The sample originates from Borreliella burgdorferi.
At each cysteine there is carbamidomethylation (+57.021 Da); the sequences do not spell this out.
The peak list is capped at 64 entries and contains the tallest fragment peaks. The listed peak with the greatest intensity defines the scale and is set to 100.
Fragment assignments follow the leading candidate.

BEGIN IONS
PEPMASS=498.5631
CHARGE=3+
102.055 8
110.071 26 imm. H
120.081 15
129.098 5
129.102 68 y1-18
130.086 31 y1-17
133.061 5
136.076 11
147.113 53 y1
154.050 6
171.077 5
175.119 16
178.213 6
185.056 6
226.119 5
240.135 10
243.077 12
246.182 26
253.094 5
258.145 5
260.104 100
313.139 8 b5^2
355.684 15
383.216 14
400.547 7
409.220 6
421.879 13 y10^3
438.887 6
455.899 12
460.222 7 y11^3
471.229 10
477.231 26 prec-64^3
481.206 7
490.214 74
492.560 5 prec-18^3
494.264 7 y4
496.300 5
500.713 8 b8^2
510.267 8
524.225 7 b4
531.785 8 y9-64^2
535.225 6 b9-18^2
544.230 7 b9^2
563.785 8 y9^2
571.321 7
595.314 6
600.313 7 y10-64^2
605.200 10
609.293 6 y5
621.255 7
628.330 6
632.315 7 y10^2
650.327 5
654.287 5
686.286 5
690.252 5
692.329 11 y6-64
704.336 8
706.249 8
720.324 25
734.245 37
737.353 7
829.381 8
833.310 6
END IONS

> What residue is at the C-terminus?
K (lysine).

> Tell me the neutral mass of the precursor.
First m/z − 1.00728, then × 3: 1492.667 Da.

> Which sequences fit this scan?
DDHRTIM[Oxidation]DSM[Oxidation]IK, probability 99%